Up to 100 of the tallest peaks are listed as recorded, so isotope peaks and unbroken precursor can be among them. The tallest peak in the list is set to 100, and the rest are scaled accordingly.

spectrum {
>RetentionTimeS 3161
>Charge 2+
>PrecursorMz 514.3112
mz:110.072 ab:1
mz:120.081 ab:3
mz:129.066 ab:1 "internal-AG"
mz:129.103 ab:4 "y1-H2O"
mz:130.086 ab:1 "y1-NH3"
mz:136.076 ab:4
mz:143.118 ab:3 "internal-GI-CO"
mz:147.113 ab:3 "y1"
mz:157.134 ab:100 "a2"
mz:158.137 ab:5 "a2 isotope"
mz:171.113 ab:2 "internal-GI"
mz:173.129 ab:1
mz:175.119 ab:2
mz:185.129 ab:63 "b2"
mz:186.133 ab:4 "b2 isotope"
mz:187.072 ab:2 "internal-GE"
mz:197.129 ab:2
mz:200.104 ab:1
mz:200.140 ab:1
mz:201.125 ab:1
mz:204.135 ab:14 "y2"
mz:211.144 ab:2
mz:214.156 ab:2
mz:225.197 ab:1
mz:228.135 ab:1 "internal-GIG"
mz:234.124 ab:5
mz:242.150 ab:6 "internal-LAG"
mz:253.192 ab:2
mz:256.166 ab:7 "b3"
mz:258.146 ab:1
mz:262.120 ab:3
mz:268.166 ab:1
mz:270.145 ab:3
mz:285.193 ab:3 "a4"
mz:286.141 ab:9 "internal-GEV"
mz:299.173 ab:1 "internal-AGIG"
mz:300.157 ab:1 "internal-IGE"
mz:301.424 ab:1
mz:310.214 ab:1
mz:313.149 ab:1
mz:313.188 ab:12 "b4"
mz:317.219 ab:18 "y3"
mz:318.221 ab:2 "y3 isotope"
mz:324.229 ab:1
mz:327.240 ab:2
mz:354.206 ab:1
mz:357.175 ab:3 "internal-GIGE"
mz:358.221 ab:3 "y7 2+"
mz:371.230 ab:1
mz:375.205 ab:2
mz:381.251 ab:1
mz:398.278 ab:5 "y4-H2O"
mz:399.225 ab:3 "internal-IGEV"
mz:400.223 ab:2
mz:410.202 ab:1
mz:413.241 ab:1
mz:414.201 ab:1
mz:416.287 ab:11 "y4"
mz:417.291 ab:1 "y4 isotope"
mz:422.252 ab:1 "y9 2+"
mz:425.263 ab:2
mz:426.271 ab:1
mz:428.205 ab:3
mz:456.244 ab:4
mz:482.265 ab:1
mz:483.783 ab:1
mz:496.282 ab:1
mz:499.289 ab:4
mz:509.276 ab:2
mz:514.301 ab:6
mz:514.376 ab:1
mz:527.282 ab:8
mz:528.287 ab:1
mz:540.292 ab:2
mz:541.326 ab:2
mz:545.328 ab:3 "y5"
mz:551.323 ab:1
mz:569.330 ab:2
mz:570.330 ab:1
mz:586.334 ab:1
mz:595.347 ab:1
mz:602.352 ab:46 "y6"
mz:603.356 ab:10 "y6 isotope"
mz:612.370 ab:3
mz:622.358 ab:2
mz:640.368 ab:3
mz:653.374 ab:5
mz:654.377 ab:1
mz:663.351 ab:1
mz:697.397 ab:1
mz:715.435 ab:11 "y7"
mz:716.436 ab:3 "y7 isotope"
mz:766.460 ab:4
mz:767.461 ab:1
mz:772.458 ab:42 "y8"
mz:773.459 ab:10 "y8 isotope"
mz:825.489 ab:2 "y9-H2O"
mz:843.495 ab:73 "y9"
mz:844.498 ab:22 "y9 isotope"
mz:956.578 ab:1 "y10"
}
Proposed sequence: ALAGIGEVLGK
Chance of being right: 99%
Calculated monoisotopic mass: 1026.6073 Da
Share of listed intensity explained: 81%
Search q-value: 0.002
Protein: Barrier-to-autointegration factor (banf1, Q6P026)
Residues: 23-33
Measured neutral mass: 1026.608 Da
Termini: one end was not made by the enzyme

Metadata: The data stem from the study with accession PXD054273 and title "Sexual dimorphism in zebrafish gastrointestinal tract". The sample was taken from Danio rerio. Experimental condition: material: gastrointestinal tract. The peptides result from digestion with trypsin. The peptide ions were fragmented by HCD; the mass spectrometer was Q Exactive HF.